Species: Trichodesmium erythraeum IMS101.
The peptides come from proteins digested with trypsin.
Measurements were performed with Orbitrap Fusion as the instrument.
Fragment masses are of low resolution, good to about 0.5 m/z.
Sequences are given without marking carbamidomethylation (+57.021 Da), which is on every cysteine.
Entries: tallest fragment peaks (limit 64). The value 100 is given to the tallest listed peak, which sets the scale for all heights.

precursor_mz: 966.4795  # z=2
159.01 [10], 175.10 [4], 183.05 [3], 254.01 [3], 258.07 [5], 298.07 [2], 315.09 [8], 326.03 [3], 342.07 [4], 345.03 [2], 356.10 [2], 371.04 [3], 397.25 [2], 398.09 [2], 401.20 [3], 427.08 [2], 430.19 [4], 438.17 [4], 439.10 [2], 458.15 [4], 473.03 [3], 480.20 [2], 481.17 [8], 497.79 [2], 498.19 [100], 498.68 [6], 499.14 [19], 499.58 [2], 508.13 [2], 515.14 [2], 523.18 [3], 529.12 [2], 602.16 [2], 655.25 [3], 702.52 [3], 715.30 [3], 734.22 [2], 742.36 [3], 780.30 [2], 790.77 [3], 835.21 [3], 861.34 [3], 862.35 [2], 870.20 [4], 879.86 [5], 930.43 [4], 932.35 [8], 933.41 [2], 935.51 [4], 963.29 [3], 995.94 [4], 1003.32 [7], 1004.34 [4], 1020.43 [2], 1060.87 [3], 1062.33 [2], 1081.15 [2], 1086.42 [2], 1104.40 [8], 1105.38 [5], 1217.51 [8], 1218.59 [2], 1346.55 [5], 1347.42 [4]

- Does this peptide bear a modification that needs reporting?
  Modifications to report: none.

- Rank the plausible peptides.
  1) LSAWQELTAATFDPPER - secure, 99%

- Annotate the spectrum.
  - Imm-W, 159.01
- y1, 175.10
- b2-H2O, 183.05
- b3-H2O, 254.01
- y3, 401.20
- a4, 430.19
- b4, 458.15
- y4-H2O, 480.20
- y4-NH3, 481.17
- y4, 498.19
- b6, 715.30
- y7, 861.34
- y7 isotope, 862.35
- y8, 932.35
- y8 isotope, 933.41
- y9, 1003.32
- y9 isotope, 1004.34
- y10-H2O, 1086.42
- y10, 1104.40
- y10 isotope, 1105.38
- y11, 1217.51
- y11 isotope, 1218.59
- y12, 1346.55
- y12 isotope, 1347.42

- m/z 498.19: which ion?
  m/z 498.19, ion y4, the last 4 residues (PPER), charge 1+.

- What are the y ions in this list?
  y1, y3, y4, y7, y8, y9, y10, y11 and y12.

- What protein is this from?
  OpcA protein (Tery_0685, Q118F2), residues 262 to 278.